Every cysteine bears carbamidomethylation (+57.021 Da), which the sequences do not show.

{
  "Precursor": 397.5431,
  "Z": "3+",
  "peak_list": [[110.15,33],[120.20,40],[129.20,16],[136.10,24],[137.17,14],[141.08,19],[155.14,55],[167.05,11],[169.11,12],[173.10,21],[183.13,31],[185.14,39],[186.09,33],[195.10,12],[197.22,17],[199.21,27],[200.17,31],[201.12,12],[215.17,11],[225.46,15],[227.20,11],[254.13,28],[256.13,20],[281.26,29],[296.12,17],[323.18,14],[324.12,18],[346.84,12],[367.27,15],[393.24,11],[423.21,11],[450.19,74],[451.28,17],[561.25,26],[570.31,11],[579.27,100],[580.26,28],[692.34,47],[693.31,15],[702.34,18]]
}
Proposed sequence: EAANLLEGHAR(+10)
Estimated probability: 99%
Modifications: a heavy SILAC label on R11
Explained intensity: 53%
Bonds covered: 6 of 10
Taxon: Homo sapiens
Precursor neutral mass: 1189.607 Da
Order not fixed by the main ion series: E1-L5
Explained peaks:
m/z 110.15: immonium H
m/z 167.05: y1-H2O
m/z 173.10: a2
m/z 185.14: y1
m/z 197.22: y3++
m/z 254.13: b3-H2O
m/z 256.13: y2
m/z 281.26: y5-H2O++
m/z 346.84: y6++
m/z 393.24: y3
m/z 450.19: y4
m/z 451.28: y4 isotope
m/z 561.25: y5-H2O
m/z 579.27: y5
m/z 580.26: y5 isotope
m/z 692.34: y6
m/z 693.31: y6 isotope

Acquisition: The sample was prepared from Homo sapiens. The instrument in this experiment was Orbitrap Fusion. MS2 resolution: low (0.5 m/z tolerance).